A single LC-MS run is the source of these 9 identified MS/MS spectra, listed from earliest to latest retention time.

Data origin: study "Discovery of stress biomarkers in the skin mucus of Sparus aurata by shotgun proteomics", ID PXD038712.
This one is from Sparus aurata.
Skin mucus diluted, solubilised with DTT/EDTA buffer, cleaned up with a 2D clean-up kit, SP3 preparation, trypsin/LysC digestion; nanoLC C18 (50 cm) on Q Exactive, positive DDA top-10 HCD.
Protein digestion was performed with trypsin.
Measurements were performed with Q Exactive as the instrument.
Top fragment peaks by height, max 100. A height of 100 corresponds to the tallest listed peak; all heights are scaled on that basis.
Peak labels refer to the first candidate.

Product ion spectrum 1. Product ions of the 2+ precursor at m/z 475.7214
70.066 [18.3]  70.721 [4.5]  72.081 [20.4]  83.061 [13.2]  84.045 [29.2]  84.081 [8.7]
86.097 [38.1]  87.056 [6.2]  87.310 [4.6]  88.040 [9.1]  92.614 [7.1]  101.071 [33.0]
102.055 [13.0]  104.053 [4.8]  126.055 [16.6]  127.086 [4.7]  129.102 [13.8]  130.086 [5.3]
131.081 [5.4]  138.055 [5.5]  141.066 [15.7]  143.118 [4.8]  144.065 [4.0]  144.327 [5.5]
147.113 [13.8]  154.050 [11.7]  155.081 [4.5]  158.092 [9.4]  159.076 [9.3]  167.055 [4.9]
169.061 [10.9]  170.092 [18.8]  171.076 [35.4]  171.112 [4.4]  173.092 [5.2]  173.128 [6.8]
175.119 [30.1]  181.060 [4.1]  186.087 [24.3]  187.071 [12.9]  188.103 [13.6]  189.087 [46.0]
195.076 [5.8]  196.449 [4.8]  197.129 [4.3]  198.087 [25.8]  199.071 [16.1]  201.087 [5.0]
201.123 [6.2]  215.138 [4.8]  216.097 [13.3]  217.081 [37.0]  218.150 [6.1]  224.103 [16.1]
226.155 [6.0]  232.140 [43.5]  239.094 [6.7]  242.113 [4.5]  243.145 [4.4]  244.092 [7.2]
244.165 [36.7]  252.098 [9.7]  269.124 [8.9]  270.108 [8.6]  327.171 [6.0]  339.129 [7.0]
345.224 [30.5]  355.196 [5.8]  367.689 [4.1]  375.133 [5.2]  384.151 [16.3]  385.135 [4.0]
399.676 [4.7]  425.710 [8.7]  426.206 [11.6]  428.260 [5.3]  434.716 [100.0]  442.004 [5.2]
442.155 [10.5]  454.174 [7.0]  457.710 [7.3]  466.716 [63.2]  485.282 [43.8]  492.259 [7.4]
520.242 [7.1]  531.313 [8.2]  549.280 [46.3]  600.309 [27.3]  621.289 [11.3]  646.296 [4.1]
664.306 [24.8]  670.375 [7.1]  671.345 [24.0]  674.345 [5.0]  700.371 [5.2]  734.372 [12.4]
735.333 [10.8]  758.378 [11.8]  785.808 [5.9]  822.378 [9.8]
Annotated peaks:
y1 +R 175.119
y2 +G 232.140
y3 +L 345.224
y4 +M[Oxidation] 492.259
y5 +G 549.280
y6 +D 664.306
y8 +SA 822.378
b2 +QS 216.097
y1-NH3 158.092
y4-CH4SO 428.260
y5-CH4SO 485.282
y6-CH4SO 600.309
y6-H2O 646.296
y7-CH4SO 671.345
y8-CH4SO 758.378
b2-H2O 198.087
b2-NH3 199.071
b3-H2O 269.124
b3-NH3 270.108
b4-H2O 384.151
b4-NH3 385.135
b5-NH3 442.155
a1 101.071
a2 188.103
precursor-H2O(2+) 466.716
internal-ADG 244.092
imm Q-NH3 84.045
imm L/I 86.097
imm D 88.040
imm M 104.053
Peptide candidates: {"QSADGM[Oxidation]LGR": "99%"}
PTMs: oxidation on M6 | Chemical formula: C36H63N13O15S | Neutral mass: 949.428 Da | Residues whose order the peaks leave open: none

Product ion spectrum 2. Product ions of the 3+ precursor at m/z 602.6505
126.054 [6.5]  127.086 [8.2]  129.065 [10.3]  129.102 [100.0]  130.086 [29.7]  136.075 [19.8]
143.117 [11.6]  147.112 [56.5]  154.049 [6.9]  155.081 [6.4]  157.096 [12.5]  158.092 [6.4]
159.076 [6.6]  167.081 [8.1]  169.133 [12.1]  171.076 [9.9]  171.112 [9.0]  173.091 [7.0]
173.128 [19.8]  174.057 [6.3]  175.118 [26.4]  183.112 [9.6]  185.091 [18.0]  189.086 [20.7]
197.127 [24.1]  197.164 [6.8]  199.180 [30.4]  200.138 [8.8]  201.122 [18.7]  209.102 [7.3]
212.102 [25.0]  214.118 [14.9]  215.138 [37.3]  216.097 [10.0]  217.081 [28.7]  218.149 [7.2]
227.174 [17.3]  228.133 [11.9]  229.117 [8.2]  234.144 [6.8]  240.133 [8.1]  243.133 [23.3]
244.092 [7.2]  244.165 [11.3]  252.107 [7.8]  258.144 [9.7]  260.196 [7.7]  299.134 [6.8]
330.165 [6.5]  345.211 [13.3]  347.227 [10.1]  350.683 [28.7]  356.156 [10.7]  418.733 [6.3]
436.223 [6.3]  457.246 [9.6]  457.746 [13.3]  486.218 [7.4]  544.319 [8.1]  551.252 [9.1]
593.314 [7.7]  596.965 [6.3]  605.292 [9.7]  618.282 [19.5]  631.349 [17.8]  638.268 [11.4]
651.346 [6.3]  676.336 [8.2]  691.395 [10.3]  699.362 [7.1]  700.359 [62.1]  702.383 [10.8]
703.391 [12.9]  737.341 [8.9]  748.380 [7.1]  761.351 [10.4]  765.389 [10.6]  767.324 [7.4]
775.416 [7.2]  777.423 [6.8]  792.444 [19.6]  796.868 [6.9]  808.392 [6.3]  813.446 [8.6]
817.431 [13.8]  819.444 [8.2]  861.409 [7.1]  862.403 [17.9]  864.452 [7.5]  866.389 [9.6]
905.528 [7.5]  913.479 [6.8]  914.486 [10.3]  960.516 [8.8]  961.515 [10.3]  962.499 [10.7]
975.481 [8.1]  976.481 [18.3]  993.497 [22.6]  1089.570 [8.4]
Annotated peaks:
y1 +K 147.112
y3 +PT 345.211
y7 700.359
y7(2+) 350.683
y8 +L 813.446
b2 +SE 217.081
b3 +L 330.165
b6 +LAH 651.346
b7 +N 765.389
b8 +V 864.452
b9 +E 993.497
y1-H2O 129.102
y1-NH3 130.086
b9-H2O 975.481
b11-H2O(2+) 593.314
a2 189.086
internal-PSGN 356.156
Peptide candidates: {"SELLAHNVELPSGNPTK": "99%"}
PTMs: none | Chemical formula: C78H128N22O27 | Organism: Sparus aurata | Neutral mass: 1804.930 Da | Residues whose order the peaks leave open: S1-E2, L4-H6, P11-N14, P15-T16
Apparently also in the isolation window: SPNLTSISLGSK [z=2] - b2 185.091, y2 234.144, b3 299.134, y7 691.395, y8 792.444, y9 905.528

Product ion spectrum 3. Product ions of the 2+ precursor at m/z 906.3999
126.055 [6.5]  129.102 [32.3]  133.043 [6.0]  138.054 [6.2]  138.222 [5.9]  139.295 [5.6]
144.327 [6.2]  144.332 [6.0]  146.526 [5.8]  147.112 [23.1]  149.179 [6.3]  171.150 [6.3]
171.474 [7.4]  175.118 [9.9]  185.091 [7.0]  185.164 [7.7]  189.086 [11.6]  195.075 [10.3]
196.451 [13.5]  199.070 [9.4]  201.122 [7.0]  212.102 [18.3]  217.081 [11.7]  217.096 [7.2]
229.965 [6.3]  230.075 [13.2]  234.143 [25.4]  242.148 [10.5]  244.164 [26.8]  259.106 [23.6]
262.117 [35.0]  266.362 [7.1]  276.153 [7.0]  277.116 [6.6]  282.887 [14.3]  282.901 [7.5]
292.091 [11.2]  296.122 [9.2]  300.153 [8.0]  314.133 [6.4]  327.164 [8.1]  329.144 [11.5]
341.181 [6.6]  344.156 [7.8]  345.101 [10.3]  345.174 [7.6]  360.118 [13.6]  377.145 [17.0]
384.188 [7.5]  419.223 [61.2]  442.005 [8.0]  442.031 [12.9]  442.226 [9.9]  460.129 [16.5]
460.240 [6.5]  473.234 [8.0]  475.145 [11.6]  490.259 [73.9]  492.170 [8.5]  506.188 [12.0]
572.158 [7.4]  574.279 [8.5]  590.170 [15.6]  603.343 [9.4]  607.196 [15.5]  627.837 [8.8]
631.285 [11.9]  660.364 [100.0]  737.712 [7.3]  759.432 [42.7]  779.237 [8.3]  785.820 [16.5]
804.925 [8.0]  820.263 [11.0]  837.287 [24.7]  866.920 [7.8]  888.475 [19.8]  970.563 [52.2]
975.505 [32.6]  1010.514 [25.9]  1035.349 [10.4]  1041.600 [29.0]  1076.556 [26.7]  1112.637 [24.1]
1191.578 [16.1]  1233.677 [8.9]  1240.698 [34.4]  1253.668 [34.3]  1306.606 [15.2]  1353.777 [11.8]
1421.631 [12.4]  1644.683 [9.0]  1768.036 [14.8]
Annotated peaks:
y1 +K 147.112
y2 +S 234.143
y4 +GQ 419.223
y5 +A 490.259
y6 +L 603.343
y7 +G 660.364
y8 +V 759.432
y9 +E 888.475
y10 +S 975.505
y11 +T 1076.556
y12 +D 1191.578
y13 +D 1306.606
y14 +D 1421.631
b2 +[Acetyl]-SF 277.116
b4 +ND 506.188
b7 +DDT 837.287
y1-H2O 129.102
y3-NH3 345.174
y5-NH3 473.234
b2-H2O 259.106
b7-NH3 820.263
b9-H2O 1035.349
internal-GLA 242.148
internal-AGQS 344.156
internal-NDD 345.101
internal-FND 377.145
internal-NDDD 460.129
internal-FNDD 492.170
Peptide candidates: {"[Acetyl]-SFNDDDTSEVGLAGQSK": "99%"}
PTMs: acetylation on the N-terminus | Chemical formula: C74H114N20O33 | Organism: Sparus aurata | Neutral mass: 1810.785 Da | Residues whose order the peaks leave open: S1-F2, G14-Q15
Apparently also in the isolation window: ISTGTIQAAPITAVTVNR [z=2] - y1 175.118, b2 201.122, b5 460.240, y9 970.563, y10 1041.600, y11 1112.637, y12 1240.698, y13 1353.777

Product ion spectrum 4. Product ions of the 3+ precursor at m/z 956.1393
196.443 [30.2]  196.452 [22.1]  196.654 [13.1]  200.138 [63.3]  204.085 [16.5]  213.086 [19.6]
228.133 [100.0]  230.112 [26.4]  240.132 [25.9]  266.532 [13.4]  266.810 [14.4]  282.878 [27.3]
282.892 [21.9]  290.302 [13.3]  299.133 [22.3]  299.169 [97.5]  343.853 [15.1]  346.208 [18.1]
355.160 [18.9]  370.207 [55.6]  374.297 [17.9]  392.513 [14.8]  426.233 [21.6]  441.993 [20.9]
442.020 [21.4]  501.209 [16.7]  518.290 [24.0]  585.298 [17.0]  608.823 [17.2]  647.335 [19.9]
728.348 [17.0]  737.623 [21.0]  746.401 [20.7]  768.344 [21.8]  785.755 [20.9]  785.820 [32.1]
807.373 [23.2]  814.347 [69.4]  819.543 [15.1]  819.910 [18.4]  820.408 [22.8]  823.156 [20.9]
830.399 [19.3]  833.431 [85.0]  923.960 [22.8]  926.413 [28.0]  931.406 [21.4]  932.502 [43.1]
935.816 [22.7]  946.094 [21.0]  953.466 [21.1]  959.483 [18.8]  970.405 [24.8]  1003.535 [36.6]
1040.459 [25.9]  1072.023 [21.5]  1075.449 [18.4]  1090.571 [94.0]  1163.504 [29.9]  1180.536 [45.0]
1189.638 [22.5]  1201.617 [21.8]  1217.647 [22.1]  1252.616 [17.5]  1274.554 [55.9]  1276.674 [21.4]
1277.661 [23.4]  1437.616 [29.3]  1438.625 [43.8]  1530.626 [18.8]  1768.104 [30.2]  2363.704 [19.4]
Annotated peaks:
y3 +AQK 346.208
y5 +TA 518.290
y6 +E 647.335
y7 +V 746.401
y8 +S 833.431
y9 +V 932.502
y10 +A 1003.535
y11 +S 1090.571
y12 +V 1189.638
y13 +S 1276.674
b2 +NI 228.133
b3 +A 299.169
b4 +A 370.207
a2 200.138
internal-AAP 240.132
Peptide candidates: {"NIAAPSTSVSSASGMTQSVSAVSVETAAQK": "90%"}
PTMs: none | Chemical formula: C117H200N34O47S | Organism: Sparus aurata | Neutral mass: 2865.396 Da | Residues whose order the peaks leave open: N1-I2, P5-Q17, T26-A27, A28-K30

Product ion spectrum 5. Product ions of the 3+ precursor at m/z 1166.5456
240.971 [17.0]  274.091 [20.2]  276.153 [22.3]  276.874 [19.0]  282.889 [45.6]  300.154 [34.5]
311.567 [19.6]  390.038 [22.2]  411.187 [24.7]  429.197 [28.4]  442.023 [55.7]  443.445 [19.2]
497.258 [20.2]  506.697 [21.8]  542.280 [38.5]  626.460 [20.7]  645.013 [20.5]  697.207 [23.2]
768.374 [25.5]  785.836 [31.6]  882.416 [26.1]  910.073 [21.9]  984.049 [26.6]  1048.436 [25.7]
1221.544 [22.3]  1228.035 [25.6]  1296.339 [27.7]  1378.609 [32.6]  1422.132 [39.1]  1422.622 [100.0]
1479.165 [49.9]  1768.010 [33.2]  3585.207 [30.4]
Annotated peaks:
y2 +EK 276.153
y6 768.374
y7 +N 882.416
y23(2+) 1378.609
y24(2+) +S 1422.132
b3 +EAV 300.154
b4 +E 429.197
b5 +L 542.280
b4-H2O 411.187
y24(2+) iso1 1422.622
Peptide candidates: {"EAVELLSSLDETYQHC[Carbamidomethyl]GAAYIQHNTYIDEK": "90%"}
PTMs: carbamidomethylation on C16 | Chemical formula: C152H229N39O54S | Organism: Sparus aurata | Neutral mass: 3496.615 Da | Residues whose order the peaks leave open: E1-V3, S8-H23, T25-D28, E29-K30

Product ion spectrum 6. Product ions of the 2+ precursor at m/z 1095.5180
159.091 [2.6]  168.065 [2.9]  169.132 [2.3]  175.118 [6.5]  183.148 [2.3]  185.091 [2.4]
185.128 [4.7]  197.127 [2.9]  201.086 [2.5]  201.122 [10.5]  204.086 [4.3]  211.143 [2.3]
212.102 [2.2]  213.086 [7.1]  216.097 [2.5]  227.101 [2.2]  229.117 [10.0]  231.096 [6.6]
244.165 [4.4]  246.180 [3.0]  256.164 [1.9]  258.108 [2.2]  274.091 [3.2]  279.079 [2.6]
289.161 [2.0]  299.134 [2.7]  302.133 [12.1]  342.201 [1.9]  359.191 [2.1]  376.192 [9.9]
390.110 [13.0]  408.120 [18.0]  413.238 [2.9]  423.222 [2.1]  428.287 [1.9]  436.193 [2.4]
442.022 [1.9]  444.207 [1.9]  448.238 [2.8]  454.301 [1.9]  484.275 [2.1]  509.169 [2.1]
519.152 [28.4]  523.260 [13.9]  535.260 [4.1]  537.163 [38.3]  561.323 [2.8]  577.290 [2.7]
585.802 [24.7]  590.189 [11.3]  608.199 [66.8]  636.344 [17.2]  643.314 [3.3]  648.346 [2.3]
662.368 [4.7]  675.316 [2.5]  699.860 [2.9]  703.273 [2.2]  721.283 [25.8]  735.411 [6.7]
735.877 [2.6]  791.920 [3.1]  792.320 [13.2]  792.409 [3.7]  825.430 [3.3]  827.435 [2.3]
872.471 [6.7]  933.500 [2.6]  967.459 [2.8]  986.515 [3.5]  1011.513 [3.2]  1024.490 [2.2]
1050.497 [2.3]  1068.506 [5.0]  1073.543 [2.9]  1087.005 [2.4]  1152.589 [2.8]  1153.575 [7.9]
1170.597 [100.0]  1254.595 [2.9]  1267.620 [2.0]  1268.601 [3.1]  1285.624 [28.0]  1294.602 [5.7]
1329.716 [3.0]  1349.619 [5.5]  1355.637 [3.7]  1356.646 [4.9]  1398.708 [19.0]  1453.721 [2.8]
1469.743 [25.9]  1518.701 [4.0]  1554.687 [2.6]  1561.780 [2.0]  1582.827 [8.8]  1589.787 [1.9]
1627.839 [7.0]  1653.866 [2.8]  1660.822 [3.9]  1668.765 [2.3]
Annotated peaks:
y2 +VK 246.180
y4 +SD 448.238
y5 +L 561.323
y6 +T 662.368
y7 +Y 825.430
y8 +W 1011.513
y10 +DQ 1254.595
y11 +T 1355.637
y12 +Y 1518.701
b2 +DI 229.117
b3 +I 342.201
a2 201.122
precursor-NH3(2+) 1087.005
imm W 159.091
y11 iso1 1356.646
Peptide candidates: {"DIIDSQYTDQWYTLSDVK": "90%"}
PTMs: none | Chemical formula: C98H144N22O35 | Organism: Sparus aurata | Neutral mass: 2189.021 Da | Residues whose order the peaks leave open: D1-I2, D4-Q6, D9-Q10, S15-D16, V17-K18

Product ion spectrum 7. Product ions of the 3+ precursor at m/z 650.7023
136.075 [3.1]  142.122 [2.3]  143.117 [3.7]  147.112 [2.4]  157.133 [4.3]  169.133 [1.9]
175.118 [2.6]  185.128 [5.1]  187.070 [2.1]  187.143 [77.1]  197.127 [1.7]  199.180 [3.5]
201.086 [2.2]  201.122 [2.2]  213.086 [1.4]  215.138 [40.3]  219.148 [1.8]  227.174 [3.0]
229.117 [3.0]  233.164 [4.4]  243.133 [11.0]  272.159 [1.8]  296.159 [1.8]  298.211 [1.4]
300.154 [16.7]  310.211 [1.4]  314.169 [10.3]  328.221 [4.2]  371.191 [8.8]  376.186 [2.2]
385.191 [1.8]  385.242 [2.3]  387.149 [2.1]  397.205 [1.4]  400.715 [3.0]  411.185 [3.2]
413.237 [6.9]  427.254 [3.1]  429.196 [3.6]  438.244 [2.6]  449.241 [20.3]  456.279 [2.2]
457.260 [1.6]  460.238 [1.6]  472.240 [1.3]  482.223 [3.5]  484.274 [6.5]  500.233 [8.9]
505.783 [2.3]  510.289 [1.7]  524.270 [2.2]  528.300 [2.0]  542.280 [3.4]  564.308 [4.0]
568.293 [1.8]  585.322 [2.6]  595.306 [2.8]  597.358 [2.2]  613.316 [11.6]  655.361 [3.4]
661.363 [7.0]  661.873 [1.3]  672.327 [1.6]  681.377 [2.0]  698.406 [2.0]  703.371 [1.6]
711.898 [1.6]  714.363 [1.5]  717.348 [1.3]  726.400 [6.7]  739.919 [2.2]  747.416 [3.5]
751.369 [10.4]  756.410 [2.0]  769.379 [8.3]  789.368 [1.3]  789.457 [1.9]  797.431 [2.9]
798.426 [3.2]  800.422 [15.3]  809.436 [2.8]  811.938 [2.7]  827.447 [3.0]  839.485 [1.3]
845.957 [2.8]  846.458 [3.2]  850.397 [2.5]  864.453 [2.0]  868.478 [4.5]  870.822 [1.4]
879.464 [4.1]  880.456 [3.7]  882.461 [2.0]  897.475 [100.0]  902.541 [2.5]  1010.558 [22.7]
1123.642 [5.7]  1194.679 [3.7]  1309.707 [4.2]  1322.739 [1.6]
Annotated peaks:
y1 +K 147.112
y4 +PTD 460.238
y6 +SR 703.371
y7 +P 800.422
y7(2+) 400.715
y8 +P 897.475
y8(2+) 449.241
y9 +L 1010.558
y9(2+) 505.783
y10 +I 1123.642
y11 +A 1194.679
y12 +D 1309.707
y12(2+) 655.361
y13(2+) +L 711.898
y14(2+) +A 747.416
y15(2+) +E 811.938
y16(2+) +L 868.478
b2 +TL 215.138
b3 +L 328.221
b4 +E 457.260
b5 +A 528.300
b7 +LD 756.410
b8 +A 827.447
y8-H2O 879.464
y8-NH3 880.456
b2-H2O 197.127
b3-H2O 310.211
b5-H2O 510.289
b8-H2O 809.436
a2 187.143
internal-AL-CO 157.133
internal-AL 185.128
internal-DA 187.070
internal-LL-CO 199.180
internal-EA 201.086
internal-LD-CO 201.122
internal-LL 227.174
internal-LD 229.117
internal-LE 243.133
internal-LEA-H2O 296.159
internal-AIL 298.211
internal-ALD 300.154
internal-LEA 314.169
internal-ALDA 371.191
internal-LDAI 413.237
internal-LLEA 427.254
internal-EALD 429.196
internal-PPSR 438.244
Peptide candidates: {"TLLEALDAILPPSRPTDK": "90%"}
PTMs: none | Chemical formula: C87H148N22O28 | Neutral mass: 1949.085 Da | Residues whose order the peaks leave open: T1-L2, S13-R14, P15-D17

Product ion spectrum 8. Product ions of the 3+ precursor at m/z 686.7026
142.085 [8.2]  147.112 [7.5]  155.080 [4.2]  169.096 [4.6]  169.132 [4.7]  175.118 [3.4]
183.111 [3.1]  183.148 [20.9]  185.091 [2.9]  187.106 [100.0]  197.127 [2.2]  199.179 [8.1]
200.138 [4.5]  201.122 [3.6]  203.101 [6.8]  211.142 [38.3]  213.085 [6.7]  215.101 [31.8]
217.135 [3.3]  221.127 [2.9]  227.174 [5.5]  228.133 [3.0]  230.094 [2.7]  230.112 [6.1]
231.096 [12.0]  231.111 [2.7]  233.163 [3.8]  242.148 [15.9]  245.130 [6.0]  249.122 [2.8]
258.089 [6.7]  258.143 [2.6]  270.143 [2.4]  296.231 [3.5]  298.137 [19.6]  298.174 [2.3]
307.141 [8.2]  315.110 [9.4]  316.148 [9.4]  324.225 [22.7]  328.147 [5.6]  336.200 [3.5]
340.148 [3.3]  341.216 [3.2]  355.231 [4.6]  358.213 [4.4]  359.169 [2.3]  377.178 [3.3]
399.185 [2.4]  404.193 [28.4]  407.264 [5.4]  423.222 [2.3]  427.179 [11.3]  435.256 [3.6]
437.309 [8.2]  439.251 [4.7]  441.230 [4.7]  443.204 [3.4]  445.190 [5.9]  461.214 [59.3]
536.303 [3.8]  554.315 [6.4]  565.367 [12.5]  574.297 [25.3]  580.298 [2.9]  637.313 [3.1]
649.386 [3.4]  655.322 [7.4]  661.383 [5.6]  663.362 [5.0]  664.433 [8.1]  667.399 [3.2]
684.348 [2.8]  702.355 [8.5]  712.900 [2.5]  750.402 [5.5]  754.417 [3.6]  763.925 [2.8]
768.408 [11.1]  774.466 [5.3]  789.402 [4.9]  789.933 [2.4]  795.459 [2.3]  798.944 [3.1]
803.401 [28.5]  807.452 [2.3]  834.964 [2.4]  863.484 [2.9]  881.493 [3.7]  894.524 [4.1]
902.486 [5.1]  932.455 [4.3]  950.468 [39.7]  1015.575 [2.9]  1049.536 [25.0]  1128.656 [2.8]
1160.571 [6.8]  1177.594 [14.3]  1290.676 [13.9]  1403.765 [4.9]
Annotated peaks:
y1 +K 147.112
y2 +C[Carbamidomethyl] 307.141
y3 +P 404.193
y4 +G 461.214
y4(2+) 231.111
y5 +I 574.297
y6 +Q 702.355
y7 +T 803.401
y8 +F 950.468
y9 +V 1049.536
y10 +Q 1177.594
y11 +L 1290.676
y12 +I 1403.765
y14(2+) +PL 807.452
b2 +DV 215.101
b3 +T 316.148
b4 +E 445.190
b6 +PL 655.322
b7 +I 768.408
b8 +L 881.493
y4-H2O 443.204
y8-H2O 932.455
y10-NH3 1160.571
y10-H2O(2+) 580.298
y14-NH3(2+) 798.944
b3-H2O 298.137
b4-H2O 427.179
b6-H2O 637.313
b7-H2O 750.402
b8-H2O 863.484
a2 187.106
internal-GP 155.080
internal-VT-H2O 183.111
internal-PL-CO 183.148
internal-LI-CO 199.179
internal-QV-CO 200.138
internal-VT 201.122
internal-TE-CO 203.101
internal-PL 211.142
internal-TE-H2O 213.085
internal-FT-CO 221.127
internal-LI 227.174
internal-QV 228.133
internal-PC[Carbamidomethyl]-CO 230.094
internal-TQ 230.112
internal-TE 231.096
internal-LQ 242.148
internal-FT 249.122
internal-PC[Carbamidomethyl] 258.089
internal-GPC[Carbamidomethyl] 315.110
internal-PLI 324.225
internal-TEP 328.147
internal-LQV 341.216
internal-ILQ 355.231
internal-FTQ-H2O 359.169
internal-FTQ 377.178
internal-PLIL 437.309
internal-TEPL 441.230
internal-PLILQ 565.367
internal-PLILQV 664.433
Peptide candidates: {"DVTEPLILQVFTQIGPC[Carbamidomethyl]K": "99%"}
PTMs: carbamidomethylation on C17 | Chemical formula: C93H152N22O28S | Organism: Sparus aurata | Neutral mass: 2057.086 Da | Residues whose order the peaks leave open: D1-V2, P5-L6

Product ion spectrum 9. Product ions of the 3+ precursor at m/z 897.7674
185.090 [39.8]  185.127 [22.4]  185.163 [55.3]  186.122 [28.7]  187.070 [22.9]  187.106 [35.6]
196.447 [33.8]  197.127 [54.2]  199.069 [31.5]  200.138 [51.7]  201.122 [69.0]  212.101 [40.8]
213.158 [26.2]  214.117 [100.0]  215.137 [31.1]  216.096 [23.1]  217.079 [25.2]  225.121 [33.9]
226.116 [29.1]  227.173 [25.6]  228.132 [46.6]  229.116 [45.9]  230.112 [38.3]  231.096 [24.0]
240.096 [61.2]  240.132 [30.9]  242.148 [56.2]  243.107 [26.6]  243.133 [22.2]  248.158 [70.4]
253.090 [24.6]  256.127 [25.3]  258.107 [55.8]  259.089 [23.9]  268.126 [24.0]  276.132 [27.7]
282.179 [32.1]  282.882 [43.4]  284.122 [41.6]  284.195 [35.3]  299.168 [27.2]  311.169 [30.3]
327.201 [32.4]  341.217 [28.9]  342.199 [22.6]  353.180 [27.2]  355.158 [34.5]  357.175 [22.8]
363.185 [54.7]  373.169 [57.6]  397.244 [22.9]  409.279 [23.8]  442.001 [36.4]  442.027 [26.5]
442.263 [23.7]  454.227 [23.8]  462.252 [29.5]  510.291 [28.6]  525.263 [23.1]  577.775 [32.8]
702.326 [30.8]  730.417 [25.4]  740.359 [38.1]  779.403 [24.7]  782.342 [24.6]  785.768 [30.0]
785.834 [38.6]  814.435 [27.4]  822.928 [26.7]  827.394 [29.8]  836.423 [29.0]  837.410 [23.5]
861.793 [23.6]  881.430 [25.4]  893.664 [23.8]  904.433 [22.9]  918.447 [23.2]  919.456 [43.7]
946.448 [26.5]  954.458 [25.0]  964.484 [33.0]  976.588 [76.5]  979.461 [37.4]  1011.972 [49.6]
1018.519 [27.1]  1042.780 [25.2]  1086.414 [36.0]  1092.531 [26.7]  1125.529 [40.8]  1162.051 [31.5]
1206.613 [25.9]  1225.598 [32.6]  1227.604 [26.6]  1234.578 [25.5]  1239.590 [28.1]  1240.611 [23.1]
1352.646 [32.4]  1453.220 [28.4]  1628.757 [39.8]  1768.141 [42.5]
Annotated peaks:
y2 +TK 248.158
y3 +D 363.185
y4 +V 462.252
y6 +FM 740.359
y16(2+) 954.458
y17(2+) +D 1011.972
y21(2+) 1239.590
b2 +VN 214.117
b3 +L 327.201
b11 1225.598
a2 186.122
Peptide candidates: {"VNLDNLDGRVEVNQEQQFMVDTK": "90%"}
PTMs: none | Chemical formula: C113H183N33O41S | Organism: Sparus aurata | Neutral mass: 2690.280 Da | Residues whose order the peaks leave open: V1-N2, D4-L6, G8-E11, V12-Q17, F18-M19, T22-K23